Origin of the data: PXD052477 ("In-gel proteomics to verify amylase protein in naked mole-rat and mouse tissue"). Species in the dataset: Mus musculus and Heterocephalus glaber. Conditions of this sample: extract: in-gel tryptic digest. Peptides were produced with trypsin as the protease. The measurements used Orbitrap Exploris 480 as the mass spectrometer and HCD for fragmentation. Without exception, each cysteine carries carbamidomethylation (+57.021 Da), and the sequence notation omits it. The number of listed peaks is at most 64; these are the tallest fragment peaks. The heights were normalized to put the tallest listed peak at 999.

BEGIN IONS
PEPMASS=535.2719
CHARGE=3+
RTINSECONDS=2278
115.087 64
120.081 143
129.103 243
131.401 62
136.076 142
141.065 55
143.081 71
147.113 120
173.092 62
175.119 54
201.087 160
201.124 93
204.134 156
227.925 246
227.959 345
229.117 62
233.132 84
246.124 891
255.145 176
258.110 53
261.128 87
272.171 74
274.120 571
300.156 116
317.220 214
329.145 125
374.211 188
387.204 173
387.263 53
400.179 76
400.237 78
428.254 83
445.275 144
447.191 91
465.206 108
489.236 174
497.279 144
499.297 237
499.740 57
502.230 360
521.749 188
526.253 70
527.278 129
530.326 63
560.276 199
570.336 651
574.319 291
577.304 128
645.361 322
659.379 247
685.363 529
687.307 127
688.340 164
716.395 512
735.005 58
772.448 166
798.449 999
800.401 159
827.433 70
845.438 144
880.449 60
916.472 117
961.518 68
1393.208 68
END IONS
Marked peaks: 147.113 -> y1, 204.134 -> y2, 317.220 -> y3, 445.275 -> y4, 574.319 -> y5, 645.361 -> y6, 716.395 -> y7, 845.438 -> y8, 916.472 -> y9, 261.128 -> b2, 374.211 -> b3, 489.236 -> b4, 560.276 -> b5, 688.340 -> b6, 129.103 -> y1-H2O, 428.254 -> y4-NH3, 827.433 -> y8-H2O, 233.132 -> a2, 300.156 -> int(IDA), 329.145 -> int(QAE)
Potential peptides:
1. M[+15.9949]LIDAQAEAAEQLGK - confident, 99%
Chemical formula: C67H114N18O25S
Calculated mass: 1602.7923 Da
Error: +1.0 ppm
Neutral mass: 1602.794 Da
Residues the ladder does not order: M1-L2